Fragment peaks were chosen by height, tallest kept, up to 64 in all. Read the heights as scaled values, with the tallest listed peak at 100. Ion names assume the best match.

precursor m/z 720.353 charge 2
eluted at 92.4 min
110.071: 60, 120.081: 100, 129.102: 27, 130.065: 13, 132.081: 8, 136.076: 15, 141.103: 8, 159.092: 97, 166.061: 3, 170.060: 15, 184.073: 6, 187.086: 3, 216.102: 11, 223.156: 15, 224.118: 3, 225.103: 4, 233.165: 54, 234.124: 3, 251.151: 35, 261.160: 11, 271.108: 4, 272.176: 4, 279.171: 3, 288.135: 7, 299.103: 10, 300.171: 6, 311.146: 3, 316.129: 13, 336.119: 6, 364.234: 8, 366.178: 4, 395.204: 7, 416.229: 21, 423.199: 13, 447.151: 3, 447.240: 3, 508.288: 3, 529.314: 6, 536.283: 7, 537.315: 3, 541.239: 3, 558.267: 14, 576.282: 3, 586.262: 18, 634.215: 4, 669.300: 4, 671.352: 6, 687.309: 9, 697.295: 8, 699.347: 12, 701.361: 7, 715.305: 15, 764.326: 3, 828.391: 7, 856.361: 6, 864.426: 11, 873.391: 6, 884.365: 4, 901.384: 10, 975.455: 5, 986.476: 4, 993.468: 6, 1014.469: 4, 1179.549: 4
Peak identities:
279.171	y2 +LF
416.229	y3 +H
529.314	y4 +L
701.361	y6 +GD
864.426	y7 +Y
993.468	y8 +E
1179.549	y9 +W
261.160	b2 +FL
447.240	b3 +W
576.282	b4 +E
975.455	y8-H2O
558.267	b4-H2O
233.165	a2
223.156	int. LH-CO
251.151	int. LH
272.176	int. LW-CO
288.135	int. WE-CO
300.171	int. LW
316.129	int. WE
336.119	int. YGD
364.234	int. LHL
366.178	int. DLH
423.199	int. GDLH
110.071	H immonium
120.081	F immonium
136.076	Y immonium
159.092	W immonium
Potential peptides:
1. FLWEYGDLHLF | very high
Modified residues: none | Calculated monoisotopic mass: 1438.6921 Da | Explained intensity: 66% | Backbone bonds with an ion: 7 of 10 | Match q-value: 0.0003 | Order not fixed by the main ion series: F1-L2, G6-D7, L10-F11

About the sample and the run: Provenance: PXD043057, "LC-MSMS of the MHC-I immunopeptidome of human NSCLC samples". The material is from Homo sapiens. Sample conditions: material: lung tumor tissue; clinical group: non-small cell lung carcinoma; extract: MHC class I immunoprecipitation (W6/32), eluted peptides. Take into account that no protease digestion was applied to these peptides. The mass spectrometer used for acquisition was orbitrap.